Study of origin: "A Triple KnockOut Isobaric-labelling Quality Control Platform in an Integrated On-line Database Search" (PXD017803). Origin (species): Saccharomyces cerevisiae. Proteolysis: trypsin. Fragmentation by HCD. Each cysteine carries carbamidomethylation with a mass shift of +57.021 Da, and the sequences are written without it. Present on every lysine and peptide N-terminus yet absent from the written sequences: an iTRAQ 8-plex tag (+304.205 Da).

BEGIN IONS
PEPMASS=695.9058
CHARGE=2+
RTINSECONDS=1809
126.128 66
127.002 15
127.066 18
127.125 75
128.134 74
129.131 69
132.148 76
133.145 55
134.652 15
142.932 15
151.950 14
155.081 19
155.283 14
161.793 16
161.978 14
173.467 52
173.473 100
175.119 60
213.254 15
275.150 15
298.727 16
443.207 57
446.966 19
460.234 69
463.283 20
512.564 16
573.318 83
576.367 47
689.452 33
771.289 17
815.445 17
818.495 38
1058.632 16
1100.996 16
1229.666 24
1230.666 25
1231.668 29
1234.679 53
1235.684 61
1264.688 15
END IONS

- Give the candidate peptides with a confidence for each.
  SALLEIPGMR (99%)

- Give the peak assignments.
  175.12 -> y(1); 460.23 -> y(4); 573.32 -> y(5); 815.45 -> y(7); 463.28 -> b(2); 576.37 -> b(3); 689.45 -> b(4); 818.50 -> b(5); 443.21 -> y(4)-NH3

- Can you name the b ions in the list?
  b2, b3, b4 and b5.

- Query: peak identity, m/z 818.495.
  m/z 818.495 is b(5): the first 5 residues (SALLE), charge 1+.

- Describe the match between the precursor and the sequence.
  The calculated m/z comes out at 695.9051, for an error of +1.0 ppm.

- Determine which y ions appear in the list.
  y1, y4, y5 and y7.